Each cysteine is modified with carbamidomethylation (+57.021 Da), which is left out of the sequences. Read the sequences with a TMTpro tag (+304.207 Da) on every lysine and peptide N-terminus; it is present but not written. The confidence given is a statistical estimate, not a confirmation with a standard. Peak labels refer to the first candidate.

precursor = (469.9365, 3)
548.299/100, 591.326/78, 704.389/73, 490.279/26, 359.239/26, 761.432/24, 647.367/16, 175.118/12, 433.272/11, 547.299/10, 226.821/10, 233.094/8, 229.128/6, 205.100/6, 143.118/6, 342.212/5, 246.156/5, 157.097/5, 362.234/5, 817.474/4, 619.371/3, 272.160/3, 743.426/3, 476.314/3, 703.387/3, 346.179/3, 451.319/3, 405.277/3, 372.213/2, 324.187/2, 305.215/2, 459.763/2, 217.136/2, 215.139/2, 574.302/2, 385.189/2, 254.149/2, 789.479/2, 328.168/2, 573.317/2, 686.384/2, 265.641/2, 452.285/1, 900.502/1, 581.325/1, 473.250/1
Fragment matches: y1 175.118, y2 246.156, y3 359.239, y4 490.279, y5 591.326, y7 761.432, b1 362.234, b2 433.272, b3 548.299, b4 647.367, b5 704.389, b6 817.474, y2-NH3 229.128, y3-NH3 342.212, y4-NH3 473.250, y5-H2O 573.317, y5-NH3 574.302, y7-H2O 743.426, y7-H2O²⁺ 372.213, b5-H2O 686.384, b7-H2O 900.502, a2 405.277, a4 619.371, a6 789.479, int VG 157.097, int TM-CO 205.100, int IT 215.139, int TM 233.094, int GIT-H2O 254.149, int GIT 272.160, int ITM-H2O 328.168, int ITM 346.179, whole tag 305.215
Putative IDs:
1. GADVGITMIAR 99%
Modified residues: only the fixed ones | Mass error: +0.0 ppm | Explained intensity: 90% | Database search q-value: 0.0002 | Neutral mass: 1406.788 Da | Order not fixed by the main ion series: none

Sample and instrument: The proteins underwent trypsin digestion. What were the spectra measured on? Orbitrap Fusion Lumos.